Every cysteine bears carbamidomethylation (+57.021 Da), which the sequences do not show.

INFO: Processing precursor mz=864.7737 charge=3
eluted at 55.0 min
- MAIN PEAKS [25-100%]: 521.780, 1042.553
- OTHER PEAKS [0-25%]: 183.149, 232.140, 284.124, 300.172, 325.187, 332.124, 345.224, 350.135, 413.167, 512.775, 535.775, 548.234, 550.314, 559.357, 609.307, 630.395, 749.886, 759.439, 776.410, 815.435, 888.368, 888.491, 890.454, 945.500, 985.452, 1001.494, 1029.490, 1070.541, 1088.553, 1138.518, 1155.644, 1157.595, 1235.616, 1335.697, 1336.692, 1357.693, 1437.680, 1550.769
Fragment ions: 232.140 -> y2, 284.124 -> internal-PGE, 300.172 -> b2, 332.124 -> internal-FSD-18, 345.224 -> y3, 350.135 -> internal-FSD, 413.167 -> internal-PGEE, 512.775 -> y10-18^2+, 521.780 -> y10^2+, 535.775 -> b9-18^2+, 548.234 -> internal-PTFSD, 550.314 -> b4, 559.357 -> y5, 609.307 -> b10-18^2+, 630.395 -> y6, 759.439 -> y7, 776.410 -> b6, 890.454 -> b7, 945.500 -> y9, 1042.553 -> y10, 1070.541 -> b9-18, 1088.553 -> b9, 1155.644 -> y11, 1235.616 -> b10, 1357.693 -> y13, 1437.680 -> b12, 1550.769 -> b13
Candidate: IWLHPENPTFSDIPGEEATILGR
Estimated confidence: secure, 99%
Next best: none
PTMs: none; Mass error: -1.1 ppm; Share of listed intensity explained: 87%; Protein's organism: Frankia alni

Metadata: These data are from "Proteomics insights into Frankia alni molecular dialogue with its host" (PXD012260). Taxon: Frankia alni ACN14a. Experimental condition: strain: ACN14a. Enzyme used for proteolysis: trypsin. Instrument of acquisition: Q Exactive.